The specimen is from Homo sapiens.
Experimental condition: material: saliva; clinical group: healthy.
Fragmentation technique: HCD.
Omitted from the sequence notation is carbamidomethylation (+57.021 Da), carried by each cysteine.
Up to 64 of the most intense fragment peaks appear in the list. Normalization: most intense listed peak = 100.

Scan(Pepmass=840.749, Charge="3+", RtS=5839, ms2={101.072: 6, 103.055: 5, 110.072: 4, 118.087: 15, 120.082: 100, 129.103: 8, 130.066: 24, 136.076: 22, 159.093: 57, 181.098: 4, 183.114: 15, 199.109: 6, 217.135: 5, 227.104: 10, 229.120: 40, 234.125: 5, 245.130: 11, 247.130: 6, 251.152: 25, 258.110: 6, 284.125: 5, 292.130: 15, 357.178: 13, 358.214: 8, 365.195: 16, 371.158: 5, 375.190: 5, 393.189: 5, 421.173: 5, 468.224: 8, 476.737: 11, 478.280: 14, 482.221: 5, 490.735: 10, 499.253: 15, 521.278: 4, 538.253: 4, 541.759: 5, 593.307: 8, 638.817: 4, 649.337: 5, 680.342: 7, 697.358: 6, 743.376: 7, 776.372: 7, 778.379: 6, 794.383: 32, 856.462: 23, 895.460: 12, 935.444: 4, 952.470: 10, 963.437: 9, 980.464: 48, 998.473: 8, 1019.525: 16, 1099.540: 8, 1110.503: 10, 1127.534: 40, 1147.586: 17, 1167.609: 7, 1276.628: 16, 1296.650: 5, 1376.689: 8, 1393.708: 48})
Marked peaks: y1 +V (118.087), y2 +E (247.130), y3 +Q (375.190), y4 +Y (538.253), y7 +PFI (895.460), y10 +GSK (1167.609), y11 +E (1296.650), y12 +P (1393.708), y12^2 (697.358), b2 +LH (251.152), b3 +N (365.195), b4 +L (478.280), b5 +N[Deamidated] (593.307), b6 +S (680.342), b7 +N (794.383), b8 +W (980.464), b8^2 (490.735), b9 +F (1127.534), y2-H2O (229.120), y3-H2O (357.178), y12-NH3 (1376.689), b7-H2O (776.372), b8-NH3 (963.437), b8-NH3^2 (482.221), b9-NH3 (1110.503), a8 (952.470), a9 (1099.540), PE-CO internal (199.109), FP-CO internal (217.135), PE internal (227.104), FP internal (245.130), QE internal (258.110), PEG internal (284.125), YQ internal (292.130), PFI internal (358.214), PEGS internal (371.158), YQE internal (421.173), PEGSK internal (499.253), PFIY internal (521.278), PFIYQ internal (649.337), PFIYQE internal (778.379), Q immonium (101.072), H immonium (110.072), F immonium (120.082), Y immonium (136.076), W immonium (159.093)
Interpretation: LHNLN[Deamidated]SNWFPEGSKPFIYQEV (confidence 98%)
Mods: deamidation on N5
Chemical formula: C118H166N28O34
Cleavages seen: 15 of 20
Precursor neutral mass: 2519.225 Da